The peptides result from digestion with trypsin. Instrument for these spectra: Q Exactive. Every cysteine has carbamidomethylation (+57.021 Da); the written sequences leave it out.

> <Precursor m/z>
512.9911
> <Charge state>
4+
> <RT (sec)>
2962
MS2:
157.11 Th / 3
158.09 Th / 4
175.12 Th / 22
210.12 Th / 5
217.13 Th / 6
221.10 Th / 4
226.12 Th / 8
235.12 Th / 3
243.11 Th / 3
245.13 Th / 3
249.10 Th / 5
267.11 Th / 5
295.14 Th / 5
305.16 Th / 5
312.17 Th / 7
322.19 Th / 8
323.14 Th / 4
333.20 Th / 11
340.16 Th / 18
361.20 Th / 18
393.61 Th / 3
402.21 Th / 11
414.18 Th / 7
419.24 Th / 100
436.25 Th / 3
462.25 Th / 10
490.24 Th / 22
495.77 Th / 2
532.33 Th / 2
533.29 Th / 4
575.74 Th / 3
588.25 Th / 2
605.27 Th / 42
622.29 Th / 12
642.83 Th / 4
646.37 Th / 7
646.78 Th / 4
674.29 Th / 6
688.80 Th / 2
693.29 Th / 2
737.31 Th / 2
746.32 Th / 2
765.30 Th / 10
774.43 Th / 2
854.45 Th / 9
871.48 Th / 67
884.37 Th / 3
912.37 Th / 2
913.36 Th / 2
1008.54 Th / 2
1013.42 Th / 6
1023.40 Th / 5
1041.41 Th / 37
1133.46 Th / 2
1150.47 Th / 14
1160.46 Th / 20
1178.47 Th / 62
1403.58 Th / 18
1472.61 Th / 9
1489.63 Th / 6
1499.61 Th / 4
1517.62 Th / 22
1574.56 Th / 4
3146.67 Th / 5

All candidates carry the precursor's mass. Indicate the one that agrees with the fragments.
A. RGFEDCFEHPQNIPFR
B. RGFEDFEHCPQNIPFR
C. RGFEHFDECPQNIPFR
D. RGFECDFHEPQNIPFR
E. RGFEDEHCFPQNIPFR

Choose A, RGFEDCFEHPQNIPFR.

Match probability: 0.99
Assigned peaks:
175.12 y1
322.19 y2
419.24 y3
210.12 y3++
532.33 y4
646.37 y5
774.43 y6
871.48 y7
436.25 y7++
1008.54 y8
642.83 y10++
361.20 b3
490.24 b4
605.27 b5
765.30 b6
912.37 b7
1041.41 b8
1178.47 b9
1403.58 b11
1517.62 b12
157.11 y1-H2O
158.09 y1-NH3
305.16 y2-NH3
402.21 y3-NH3
854.45 y7-NH3
588.25 b5-NH3
1023.40 b8-H2O
1160.46 b9-H2O
693.29 b11-H2O++
1499.61 b12-H2O
333.20 a3
462.25 a4
737.31 a6
884.37 a7
1013.42 a8
1489.63 a12
217.13 internal-PF-CO
226.12 internal-PQ
235.12 internal-HP
243.11 internal-QN
245.13 internal-PF
249.10 internal-EH-H2O
267.11 internal-EH
340.16 internal-PQN
414.18 internal-FEH